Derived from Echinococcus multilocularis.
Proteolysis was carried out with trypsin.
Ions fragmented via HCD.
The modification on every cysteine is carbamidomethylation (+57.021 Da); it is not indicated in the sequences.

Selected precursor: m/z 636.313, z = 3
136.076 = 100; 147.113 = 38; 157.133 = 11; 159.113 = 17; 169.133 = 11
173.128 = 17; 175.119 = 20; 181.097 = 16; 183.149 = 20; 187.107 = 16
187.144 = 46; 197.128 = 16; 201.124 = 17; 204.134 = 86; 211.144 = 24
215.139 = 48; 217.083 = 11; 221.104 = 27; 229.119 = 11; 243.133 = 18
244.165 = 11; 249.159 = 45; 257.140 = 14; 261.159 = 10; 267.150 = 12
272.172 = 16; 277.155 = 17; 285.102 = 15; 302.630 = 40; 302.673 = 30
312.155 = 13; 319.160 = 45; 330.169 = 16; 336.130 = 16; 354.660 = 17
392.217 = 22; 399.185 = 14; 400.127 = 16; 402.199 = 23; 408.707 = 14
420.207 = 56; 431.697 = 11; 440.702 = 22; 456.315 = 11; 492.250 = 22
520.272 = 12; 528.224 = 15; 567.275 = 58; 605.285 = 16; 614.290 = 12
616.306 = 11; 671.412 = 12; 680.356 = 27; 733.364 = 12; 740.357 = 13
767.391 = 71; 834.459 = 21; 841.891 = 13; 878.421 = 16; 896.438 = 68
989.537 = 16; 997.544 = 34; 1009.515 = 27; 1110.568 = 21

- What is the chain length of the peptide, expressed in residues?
  Length: 17 residues.

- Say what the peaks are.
  147.113 y1 | 204.134 y2 | 319.160 y3 | 420.207 y4 | 567.275 y5 | 680.356 y6 | 767.391 y7 | 896.438 y8 | 1009.515 y9 | 1110.568 y10 | 285.102 b2 | 400.127 b3 | 528.224 b4 | 399.185 b7^2 | 614.290 b11^2 | 187.107 y2-NH3 | 402.199 y4-H2O | 878.421 y8-H2O | 221.104 b2-CH4SO | 336.130 b3-CH4SO | 354.660 b6-H2O^2 | 733.364 b7-CH4SO | 440.702 b8-H2O^2 | 605.285 b11-H2O^2 | 173.128 internal-SL-CO | 187.144 internal-TL-CO | 197.128 internal-TL-H2O | 201.124 internal-SL | 215.139 internal-TL | 217.083 internal-ES | 243.133 internal-LE | 261.159 internal-LF

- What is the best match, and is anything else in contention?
  HM(ox)DKPTATLESLFTDGK
Est. probability: 99%

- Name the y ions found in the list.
  y1, y2, y3, y4, y5, y6, y7, y8, y9 and y10.